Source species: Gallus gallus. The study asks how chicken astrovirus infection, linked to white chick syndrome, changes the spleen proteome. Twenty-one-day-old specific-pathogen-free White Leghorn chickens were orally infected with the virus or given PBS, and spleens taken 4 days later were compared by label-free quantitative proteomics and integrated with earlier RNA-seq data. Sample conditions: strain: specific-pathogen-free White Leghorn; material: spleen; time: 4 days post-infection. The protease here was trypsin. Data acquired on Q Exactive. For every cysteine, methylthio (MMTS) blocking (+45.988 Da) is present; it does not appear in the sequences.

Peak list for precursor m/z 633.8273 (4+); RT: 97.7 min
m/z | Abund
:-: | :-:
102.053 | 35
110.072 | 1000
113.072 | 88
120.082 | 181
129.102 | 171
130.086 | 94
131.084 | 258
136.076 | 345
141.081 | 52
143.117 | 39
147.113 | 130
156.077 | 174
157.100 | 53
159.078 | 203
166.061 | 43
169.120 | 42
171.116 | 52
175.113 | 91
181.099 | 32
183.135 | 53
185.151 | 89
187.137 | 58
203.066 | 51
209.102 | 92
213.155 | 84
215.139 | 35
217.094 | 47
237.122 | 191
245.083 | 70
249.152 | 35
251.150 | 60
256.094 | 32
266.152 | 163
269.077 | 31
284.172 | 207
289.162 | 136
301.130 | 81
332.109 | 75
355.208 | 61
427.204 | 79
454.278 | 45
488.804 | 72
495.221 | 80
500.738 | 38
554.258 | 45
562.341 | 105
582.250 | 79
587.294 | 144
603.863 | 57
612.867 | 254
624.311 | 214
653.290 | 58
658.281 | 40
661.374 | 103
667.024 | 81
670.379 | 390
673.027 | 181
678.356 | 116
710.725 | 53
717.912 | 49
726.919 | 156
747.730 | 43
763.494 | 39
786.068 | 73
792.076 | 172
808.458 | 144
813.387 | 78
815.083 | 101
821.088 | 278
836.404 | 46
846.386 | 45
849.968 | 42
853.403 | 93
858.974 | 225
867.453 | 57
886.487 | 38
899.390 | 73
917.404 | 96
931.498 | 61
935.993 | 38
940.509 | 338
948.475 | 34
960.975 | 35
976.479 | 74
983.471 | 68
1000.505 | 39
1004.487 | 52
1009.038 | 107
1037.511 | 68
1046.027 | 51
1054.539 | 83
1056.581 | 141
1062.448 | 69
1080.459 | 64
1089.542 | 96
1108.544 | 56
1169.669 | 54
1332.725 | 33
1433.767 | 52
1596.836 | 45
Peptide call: ASDELHYTYLDTFGRPVIVAHK
Estimated confidence: near certain
PTMs: none
Precursor mass error: -0.3 ppm
Matched intensity: 64%
Cleavages seen: 18 of 21
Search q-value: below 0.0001
Neutral mass: 2531.280 Da
Peaks accounted for: imm H = 110.072, imm F = 120.082, y(1)-18 = 129.102, y(1)-17 = 130.086, a(2) = 131.084, imm Y = 136.076, y(1) = 147.113, b(2) = 159.078, internal-SD = 203.066, internal-AH = 209.102, internal-LH = 251.150, b(3)-18 = 256.094, y(2) = 284.172, internal-HY = 301.130, internal-SDE = 332.109, y(3) = 355.208, y(4) = 454.278, y(9)(2+) = 488.804, internal-DELH = 495.221, y(10)(2+) = 562.341, y(11)-18(2+) = 603.863, y(11)(2+) = 612.867, b(6) = 653.290, y(12)-18(2+) = 661.374, y(12)(2+) = 670.379, y(17)(3+) = 673.027, y(18)(3+) = 710.725, y(13)-18(2+) = 717.912, y(13)(2+) = 726.919, y(7) = 763.494, y(20)(3+) = 792.076, y(14)(2+) = 808.458, y(21)(3+) = 821.088, y(15)-18(2+) = 849.968, y(15)(2+) = 858.974, b(8)-18 = 899.390, b(8) = 917.404, y(16)-18(2+) = 931.498, y(16)(2+) = 940.509, b(17)(2+) = 983.471, y(17)(2+) = 1009.038, y(18)-18(2+) = 1056.581, b(9)-18 = 1062.448, b(9) = 1080.459, b(19)(2+) = 1089.542
Probably co-isolated: RAPFDLFENR/2 at m/z 632.83, with y(2) = 289.162, b(5) = 587.294, y(5) = 678.356, y(8) = 1037.511, y(9) = 1108.544